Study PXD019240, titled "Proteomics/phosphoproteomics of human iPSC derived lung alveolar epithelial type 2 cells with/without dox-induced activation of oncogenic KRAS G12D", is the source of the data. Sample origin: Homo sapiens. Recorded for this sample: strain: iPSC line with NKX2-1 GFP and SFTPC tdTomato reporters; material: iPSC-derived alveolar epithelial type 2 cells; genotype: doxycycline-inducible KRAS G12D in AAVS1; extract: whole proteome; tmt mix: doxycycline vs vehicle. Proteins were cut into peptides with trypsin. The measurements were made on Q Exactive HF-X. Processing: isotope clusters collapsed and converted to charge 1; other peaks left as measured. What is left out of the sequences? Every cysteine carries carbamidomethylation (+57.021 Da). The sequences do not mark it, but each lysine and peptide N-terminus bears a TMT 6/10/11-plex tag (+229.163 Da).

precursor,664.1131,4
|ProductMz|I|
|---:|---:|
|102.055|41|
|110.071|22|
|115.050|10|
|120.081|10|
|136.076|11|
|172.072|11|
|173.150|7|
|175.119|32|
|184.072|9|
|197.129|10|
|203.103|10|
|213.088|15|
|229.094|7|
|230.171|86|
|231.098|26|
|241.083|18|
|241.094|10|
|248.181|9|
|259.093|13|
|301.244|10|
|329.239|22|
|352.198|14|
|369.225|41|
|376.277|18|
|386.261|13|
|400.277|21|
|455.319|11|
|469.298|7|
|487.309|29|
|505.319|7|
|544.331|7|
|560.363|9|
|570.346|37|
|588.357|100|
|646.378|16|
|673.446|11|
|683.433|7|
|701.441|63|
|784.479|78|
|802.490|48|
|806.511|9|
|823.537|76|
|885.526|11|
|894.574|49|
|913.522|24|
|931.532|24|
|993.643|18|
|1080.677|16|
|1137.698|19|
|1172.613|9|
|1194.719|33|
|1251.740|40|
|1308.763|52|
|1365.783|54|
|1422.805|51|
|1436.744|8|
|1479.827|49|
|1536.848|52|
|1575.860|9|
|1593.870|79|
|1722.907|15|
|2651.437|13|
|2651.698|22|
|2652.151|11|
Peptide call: VASTLTEEGGGGGGGGGSVAPKPPR
ID confidence: very strong, 99%
Chemical formula: C107[13C]8H191N31[15N]2O38
Monoisotopic mass: 2652.4237 Da
Cleavages seen: 22 of 24
Precursor neutral mass: 2652.423 Da
Order not shown by the fragments: P21-K22
Explained peaks:
- y_1 +R, 175.12
- y_3 +PP, 369.23
- y_5 +PK, 823.54
- y_6 +A, 894.57
- y_7 +V, 993.64
- y_8 +S, 1080.68
- y_9 +G, 1137.70
- y_10 +G, 1194.72
- y_11 +G, 1251.74
- y_12 +G, 1308.76
- y_13 +G, 1365.78
- y_14 +G, 1422.81
- y_15 +G, 1479.83
- y_16 +G, 1536.85
- y_17 +G, 1593.87
- y_18 +E, 1722.91
- b_1 +V, 329.24
- b_2 +A, 400.28
- b_3 +S, 487.31
- b_4 +T, 588.36
- b_5 +L, 701.44
- b_6 +T, 802.49
- b_7 +E, 931.53
- y_3-NH3, 352.20
- y_5-NH3, 806.51
- y_17-H2O, 1575.86
- b_3-H2O, 469.30
- b_4-H2O, 570.35
- b_5-H2O, 683.43
- b_6-H2O, 784.48
- b_7-H2O, 913.52
- a_1, 301.24
- a_4, 560.36
- a_5, 673.45
- internal GG, 115.05
- internal GGG, 172.07
- internal TE-CO, 203.10
- internal TE-H2O, 213.09
- internal GGGG, 229.09
- internal TE, 231.10
- internal EE-H2O, 241.08
- internal EE, 259.09
- internal PK, 455.32
- imm E, 102.06
- whole tag, 230.17